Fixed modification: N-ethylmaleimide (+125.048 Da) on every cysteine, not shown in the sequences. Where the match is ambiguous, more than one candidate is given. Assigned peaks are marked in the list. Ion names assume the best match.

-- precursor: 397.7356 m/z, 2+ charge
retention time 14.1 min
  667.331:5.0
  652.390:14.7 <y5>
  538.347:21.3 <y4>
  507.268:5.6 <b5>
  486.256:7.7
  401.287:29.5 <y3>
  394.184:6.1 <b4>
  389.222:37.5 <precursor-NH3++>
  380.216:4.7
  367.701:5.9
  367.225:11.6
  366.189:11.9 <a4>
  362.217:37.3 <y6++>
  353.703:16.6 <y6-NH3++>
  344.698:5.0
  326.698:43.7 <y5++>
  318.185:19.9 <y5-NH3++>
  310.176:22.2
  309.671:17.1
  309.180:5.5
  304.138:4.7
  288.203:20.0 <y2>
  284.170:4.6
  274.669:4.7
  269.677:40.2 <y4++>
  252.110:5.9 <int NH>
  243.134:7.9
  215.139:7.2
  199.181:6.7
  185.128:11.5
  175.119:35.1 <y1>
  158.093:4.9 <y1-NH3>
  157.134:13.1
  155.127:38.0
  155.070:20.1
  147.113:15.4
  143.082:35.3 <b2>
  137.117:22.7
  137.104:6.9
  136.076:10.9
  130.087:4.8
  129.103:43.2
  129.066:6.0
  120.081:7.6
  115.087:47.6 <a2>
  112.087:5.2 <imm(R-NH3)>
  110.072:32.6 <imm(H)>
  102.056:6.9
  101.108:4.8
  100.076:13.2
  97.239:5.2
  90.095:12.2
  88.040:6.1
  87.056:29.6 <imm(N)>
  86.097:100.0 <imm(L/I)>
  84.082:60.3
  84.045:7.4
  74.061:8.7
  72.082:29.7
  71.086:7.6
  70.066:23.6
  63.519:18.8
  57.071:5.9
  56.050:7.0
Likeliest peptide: AANHILR (prob. 99%)
Formula: C34H59N13O9 | Share of listed intensity explained: 53% | Backbone bonds with an ion: 6 of 6 | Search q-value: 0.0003 | Protein match: Guanine nucleotide-binding protein-like 1 (Ns4, Q9VIJ9) | Residues: 468-474

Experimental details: Sampled organism(s): Drosophila melanogaster. Sample conditions: strain: S2R+; material: cells; silac mix: Hakai knockdown (heavy) vs lacZ control knockdown (light), forward. Digestion was done with trypsin. Fragmentation: HCD; instrument: Q Exactive Plus.